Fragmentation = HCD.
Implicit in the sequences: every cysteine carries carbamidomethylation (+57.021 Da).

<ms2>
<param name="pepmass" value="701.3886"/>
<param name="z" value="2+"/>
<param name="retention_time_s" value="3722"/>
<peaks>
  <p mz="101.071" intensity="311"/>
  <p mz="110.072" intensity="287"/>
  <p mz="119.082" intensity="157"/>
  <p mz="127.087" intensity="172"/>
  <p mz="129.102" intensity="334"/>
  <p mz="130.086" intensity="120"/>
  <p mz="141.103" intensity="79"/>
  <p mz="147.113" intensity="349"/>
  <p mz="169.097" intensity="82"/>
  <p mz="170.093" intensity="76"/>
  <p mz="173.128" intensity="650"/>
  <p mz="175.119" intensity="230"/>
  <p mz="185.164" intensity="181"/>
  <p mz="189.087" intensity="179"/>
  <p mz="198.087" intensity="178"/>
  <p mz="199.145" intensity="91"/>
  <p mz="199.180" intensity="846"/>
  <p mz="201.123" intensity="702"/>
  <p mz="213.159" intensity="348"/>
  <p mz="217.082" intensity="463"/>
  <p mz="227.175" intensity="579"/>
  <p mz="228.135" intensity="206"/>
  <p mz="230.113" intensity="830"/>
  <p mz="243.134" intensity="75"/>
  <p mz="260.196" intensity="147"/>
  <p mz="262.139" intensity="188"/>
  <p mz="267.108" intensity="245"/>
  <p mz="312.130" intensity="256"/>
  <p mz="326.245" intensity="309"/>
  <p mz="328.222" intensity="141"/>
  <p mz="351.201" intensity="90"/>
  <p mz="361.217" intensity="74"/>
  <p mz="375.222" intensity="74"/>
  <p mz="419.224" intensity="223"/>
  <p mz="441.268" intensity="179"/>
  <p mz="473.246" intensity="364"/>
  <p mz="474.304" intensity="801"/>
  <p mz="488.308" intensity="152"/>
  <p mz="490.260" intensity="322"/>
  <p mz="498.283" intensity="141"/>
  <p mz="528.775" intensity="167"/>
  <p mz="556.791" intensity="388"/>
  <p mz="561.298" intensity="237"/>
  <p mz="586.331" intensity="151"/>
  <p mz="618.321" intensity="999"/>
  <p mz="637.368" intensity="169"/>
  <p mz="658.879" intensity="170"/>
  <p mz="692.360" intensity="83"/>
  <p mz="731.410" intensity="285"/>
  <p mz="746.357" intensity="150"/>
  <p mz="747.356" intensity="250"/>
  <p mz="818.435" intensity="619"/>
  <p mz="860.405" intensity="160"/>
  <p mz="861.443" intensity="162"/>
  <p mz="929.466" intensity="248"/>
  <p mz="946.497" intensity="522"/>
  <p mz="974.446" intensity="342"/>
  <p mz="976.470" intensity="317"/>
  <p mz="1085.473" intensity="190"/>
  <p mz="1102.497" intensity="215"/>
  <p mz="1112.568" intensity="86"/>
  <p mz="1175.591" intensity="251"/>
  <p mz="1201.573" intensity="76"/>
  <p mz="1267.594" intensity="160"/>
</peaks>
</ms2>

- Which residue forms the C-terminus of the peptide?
  Lysine (K).

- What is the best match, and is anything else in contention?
  LLTQQSIGAAGSQK
ID confidence: 0.99

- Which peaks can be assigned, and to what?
  147.113 (y1+); 419.224 (y4+); 490.260 (y5+); 561.298 (y6+); 618.321 (y7+); 731.410 (y8+); 818.435 (y9+); 946.497 (y10+); 1175.591 (y12+); 227.175 (b2+); 328.222 (b3+); 129.102 (y1-H2O+); 130.086 (y1-NH3+); 929.466 (y10-NH3+); 528.775 (y11-H2O++); 199.180 (a2+); 101.071 (immonium Q)